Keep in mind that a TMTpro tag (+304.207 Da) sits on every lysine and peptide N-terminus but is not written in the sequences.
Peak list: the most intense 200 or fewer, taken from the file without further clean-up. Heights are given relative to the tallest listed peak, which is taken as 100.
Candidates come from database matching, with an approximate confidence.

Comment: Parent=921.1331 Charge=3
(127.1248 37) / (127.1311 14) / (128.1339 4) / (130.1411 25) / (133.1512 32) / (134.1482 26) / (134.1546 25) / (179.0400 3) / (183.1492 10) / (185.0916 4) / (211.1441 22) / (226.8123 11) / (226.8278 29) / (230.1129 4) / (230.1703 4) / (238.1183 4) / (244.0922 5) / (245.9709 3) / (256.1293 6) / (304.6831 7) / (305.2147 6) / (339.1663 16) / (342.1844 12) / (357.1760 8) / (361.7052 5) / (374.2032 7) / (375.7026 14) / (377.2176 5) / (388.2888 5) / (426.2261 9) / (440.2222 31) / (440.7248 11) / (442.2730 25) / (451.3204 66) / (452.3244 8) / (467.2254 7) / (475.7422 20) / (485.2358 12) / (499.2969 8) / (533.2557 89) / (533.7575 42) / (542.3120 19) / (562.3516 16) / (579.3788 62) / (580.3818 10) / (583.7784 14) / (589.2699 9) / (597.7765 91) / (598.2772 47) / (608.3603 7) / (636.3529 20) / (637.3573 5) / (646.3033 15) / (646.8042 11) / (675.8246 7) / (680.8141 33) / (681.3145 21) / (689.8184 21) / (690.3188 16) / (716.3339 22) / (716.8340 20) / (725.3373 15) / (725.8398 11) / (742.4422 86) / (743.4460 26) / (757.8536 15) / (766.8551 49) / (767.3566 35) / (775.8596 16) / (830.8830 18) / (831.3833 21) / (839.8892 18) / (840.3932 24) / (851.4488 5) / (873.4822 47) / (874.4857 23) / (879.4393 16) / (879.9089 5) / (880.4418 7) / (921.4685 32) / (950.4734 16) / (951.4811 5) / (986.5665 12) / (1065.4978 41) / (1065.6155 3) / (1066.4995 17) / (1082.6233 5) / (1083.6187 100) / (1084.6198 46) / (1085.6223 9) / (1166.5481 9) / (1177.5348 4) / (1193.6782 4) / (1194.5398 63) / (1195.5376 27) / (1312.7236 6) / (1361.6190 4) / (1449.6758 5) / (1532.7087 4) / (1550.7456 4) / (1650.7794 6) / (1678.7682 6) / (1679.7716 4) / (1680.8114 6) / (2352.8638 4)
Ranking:
  HGHNEADEPSATQPLMYQK (confident, 99%)
Mods: only the fixed ones
Elemental formula: C107[13C]14H187N29[15N]4O38S
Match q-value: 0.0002
Residues the ladder does not order: none
Peak assignments: 1083.6187 y6; 597.7765 b8(2+); 533.2557 b7(2+); 742.4422 y3; 451.3204 y1; 1194.5398 b8; 579.3788 y2; 766.8551 b12-H2O(2+); 873.4822 y4; 598.2772 b8(2+) 13C; 1084.6198 y6 13C; 533.7575 b7(2+) 13C; 1065.4978 b7; 127.1248 reporter; 767.3566 b12-H2O(2+) 13C; 680.8141 b10-H2O(2+); 133.1512 reporter; 440.2222 b5(2+); 1195.5376 b8 13C; 743.4460 y3 13C; 134.1482 reporter; 134.1546 reporter; 442.2730 b1; 130.1411 reporter; 840.3932 b13(2+) 13C; 874.4857 y4 13C; 716.3339 b11-H2O(2+); 211.1441 int. PL; 689.8184 b10(2+); 681.3145 b10-H2O(2+) 13C; 831.3833 b13-NH3(2+); 475.7422 b6(2+); 636.3529 b3; 716.8340 b11-H2O(2+) 13C; 542.3120 y6(2+); 830.8830 b13-H2O(2+); 839.8892 b13(2+); 1066.4995 b7 13C; 562.3516 y2-NH3; 690.3188 b10(2+) 13C; 950.4734 b6; 879.4393 b5; 775.8596 b12(2+); 725.3373 b11(2+); 646.3033 b9(2+); 375.7026 b4(2+); 127.1311 reporter; 986.5665 y5; 342.1844 int. PLM; 485.2358 int. PSATQ; 725.8398 b11(2+) 13C; 646.8042 b9(2+) 13C; 440.7248 b5(2+) 13C; 580.3818 y2 13C; 183.1492 int. PL-CO; 1085.6223 y6 13C2; 1166.5481 a8; 452.3244 y1 13C; 499.2969 b2; 357.1760 int. PSAT; 880.4418 b5 13C; 467.2254 b6-NH3(2+); 608.3603 a3; 1678.7682 b13; 256.1293 int. PSA; 1650.7794 a13; 305.2147 whole tag; 1312.7236 y8; 951.4811 b6 13C; 637.3573 b3 13C; 879.9089 b14-NH3(2+); 1449.6758 b11; 851.4488 a5; 244.0922 int. NE; 238.1183 int. PSA-H2O; 1679.7716 b13 13C; 128.1339 reporter; 185.0916 int. PS; 1532.7087 b12-H2O; 230.1129 int. TQ

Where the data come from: The peptides result from digestion with trypsin. Measured on Orbitrap Fusion Lumos.